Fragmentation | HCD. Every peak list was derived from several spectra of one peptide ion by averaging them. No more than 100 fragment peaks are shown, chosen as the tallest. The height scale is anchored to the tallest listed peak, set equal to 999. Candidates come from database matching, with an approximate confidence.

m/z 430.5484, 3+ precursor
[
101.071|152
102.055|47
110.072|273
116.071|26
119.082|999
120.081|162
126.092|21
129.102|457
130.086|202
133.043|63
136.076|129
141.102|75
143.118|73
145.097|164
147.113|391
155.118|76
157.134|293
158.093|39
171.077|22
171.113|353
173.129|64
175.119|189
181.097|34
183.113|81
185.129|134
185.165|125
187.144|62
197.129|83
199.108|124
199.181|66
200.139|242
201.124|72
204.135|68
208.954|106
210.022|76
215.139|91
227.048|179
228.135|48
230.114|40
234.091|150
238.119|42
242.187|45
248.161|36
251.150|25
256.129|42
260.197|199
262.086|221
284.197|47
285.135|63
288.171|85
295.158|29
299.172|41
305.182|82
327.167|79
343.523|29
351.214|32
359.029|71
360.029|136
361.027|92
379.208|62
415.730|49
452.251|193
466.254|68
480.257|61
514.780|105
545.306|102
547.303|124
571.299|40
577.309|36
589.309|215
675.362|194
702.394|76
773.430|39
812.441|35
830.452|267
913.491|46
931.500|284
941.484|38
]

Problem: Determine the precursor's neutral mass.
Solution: 1288.623 Da; that is (m/z − 1.00728) times 3.

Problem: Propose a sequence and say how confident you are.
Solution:
- TC[Carbamidomethyl]PTGAIHFGTK: 0.99

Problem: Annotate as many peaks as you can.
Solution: 129.102 y1-H2O, 147.113 y1, 931.500 y9, 110.072 imm(H), 830.452 y8, 262.086 b2, 589.309 y5, 130.086 y1-NH3, 452.251 y4, 120.081 imm(F), 234.091 a2, 514.780 y10(2+), 305.182 y3, 327.167 internal-PTGA, 702.394 y6, 466.254 y9(2+), 133.043 imm(C(cam)), 379.208 internal-GAIH, 415.730 y8(2+), 913.491 y9-H2O, 256.129 internal-PTG, 238.119 internal-PTG-H2O, 571.299 y5-H2O, 230.114 internal-TGA, 773.430 y7, 577.309 internal-PTGAIH, 248.161 y2, 812.441 y8-H2O, 343.523 y10(3+), 295.158 y5(2+), 116.071 y2-NH3(2+)